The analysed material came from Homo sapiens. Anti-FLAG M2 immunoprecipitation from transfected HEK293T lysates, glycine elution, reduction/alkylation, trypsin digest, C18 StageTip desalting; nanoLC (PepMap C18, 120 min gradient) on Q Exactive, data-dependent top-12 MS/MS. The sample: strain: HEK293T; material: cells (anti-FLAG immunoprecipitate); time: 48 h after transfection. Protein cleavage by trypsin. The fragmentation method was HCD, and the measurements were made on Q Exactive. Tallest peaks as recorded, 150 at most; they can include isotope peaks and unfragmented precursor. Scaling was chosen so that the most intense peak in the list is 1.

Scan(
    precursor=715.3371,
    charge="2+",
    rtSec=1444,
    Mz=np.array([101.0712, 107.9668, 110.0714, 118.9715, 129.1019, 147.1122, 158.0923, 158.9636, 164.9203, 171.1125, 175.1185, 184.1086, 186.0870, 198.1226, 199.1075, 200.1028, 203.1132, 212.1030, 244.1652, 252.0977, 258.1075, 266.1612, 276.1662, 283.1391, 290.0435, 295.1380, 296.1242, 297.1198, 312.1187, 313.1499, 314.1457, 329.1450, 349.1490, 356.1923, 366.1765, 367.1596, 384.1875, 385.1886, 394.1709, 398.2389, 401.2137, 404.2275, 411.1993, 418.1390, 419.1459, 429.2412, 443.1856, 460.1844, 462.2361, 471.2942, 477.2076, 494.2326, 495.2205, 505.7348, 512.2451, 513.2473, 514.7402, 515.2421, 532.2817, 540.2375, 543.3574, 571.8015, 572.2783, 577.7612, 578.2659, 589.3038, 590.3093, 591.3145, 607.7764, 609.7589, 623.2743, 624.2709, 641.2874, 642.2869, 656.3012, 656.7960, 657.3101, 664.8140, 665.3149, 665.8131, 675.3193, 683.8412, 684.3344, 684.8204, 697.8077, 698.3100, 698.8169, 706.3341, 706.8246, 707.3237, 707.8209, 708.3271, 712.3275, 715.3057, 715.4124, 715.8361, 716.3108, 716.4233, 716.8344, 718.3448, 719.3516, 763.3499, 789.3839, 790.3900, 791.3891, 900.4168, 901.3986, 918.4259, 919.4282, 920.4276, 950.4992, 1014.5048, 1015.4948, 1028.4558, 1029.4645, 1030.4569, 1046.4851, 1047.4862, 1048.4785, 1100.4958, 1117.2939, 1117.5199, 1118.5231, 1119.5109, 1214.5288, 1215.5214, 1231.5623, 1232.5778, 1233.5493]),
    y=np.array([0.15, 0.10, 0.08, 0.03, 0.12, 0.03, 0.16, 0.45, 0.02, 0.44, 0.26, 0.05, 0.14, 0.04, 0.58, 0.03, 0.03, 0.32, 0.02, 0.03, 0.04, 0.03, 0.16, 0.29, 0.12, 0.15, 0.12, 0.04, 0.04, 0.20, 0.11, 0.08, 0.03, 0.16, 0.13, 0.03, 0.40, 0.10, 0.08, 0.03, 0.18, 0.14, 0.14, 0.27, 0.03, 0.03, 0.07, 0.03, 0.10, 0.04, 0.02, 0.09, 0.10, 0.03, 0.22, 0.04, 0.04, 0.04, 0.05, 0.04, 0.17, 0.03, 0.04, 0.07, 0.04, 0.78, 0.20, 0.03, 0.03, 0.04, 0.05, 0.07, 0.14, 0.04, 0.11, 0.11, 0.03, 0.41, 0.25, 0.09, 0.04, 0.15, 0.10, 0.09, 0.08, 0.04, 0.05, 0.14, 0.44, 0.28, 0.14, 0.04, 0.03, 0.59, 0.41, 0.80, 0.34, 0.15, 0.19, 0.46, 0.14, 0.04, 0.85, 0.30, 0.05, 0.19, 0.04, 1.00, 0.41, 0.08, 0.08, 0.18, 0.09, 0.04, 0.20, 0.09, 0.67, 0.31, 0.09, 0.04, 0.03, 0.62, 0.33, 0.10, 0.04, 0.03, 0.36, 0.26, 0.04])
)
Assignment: TPNAQEAEGQQTR 0.99
Molecular formula: C56H92N20O24 | Calculated monoisotopic mass: 1428.6593 Da | Mass error: +0.2 ppm | Residues the ladder does not order: none
Interpreted peaks:
918.4259	y8
789.3839	y7
589.3038	y5
1046.4851	y9
1117.5199	y10
199.1075	b2
718.3448	y6
706.8246	prec-NH3^2+
171.1125	a2
664.8140	y12^2+
919.4282	y8 isotope
384.1875	b4
1231.5623	y11
1118.5231	y10 isotope
212.1030	int. PN
1047.4862	y9 isotope
790.3900	y7 isotope
283.1391	int. PNA
707.3237	prec-NH3^2+ isotope
175.1185	y1
665.3149	y12^2+ isotope
512.2451	b5
590.3093	y5 isotope
313.1499	b3
1029.4645	y9-NH3
900.4168	y8-H2O
276.1662	y2
356.1923	a4
158.0923	y1-NH3
101.0712	immonium Q
295.1380	b3-H2O
186.0870	int. NA
411.1993	int. PNAQ
706.3341	prec-H2O^2+
641.2874	b6
707.8209	prec-NH3^2+ 2nd isotope
719.3516	y6 isotope
404.2275	y3
366.1765	b4-H2O
296.1242	b3-NH3
656.3012	y12-NH3^2+
314.1457	int. NAQ
684.3344	a7
385.1886	b4 isotope
495.2205	b5-NH3
665.8131	y12^2+ 2nd isotope
494.2326	b5-H2O
920.4276	y8 2nd isotope
329.1450	int. AQE
443.1856	int. NAQE
184.1086	int. PN-CO
532.2817	y4
623.2743	b6-H2O
791.3891	y7 2nd isotope
572.2783	y5-NH3
515.2421	y9-H2O^2+ isotope
642.2869	b6 isotope
1100.4958	y10-NH3
258.1075	int. QE
540.2375	int. PNAQE
708.3271	prec-NH3^2+ 3rd isotope
513.2473	b5 isotope
514.7402	y9-H2O^2+
1214.5288	y11-NH3
901.3986	y8-NH3
591.3145	y5 2nd isotope
367.1596	b4-NH3
200.1028	int. AQ
607.7764	y11-NH3^2+
712.3275	b7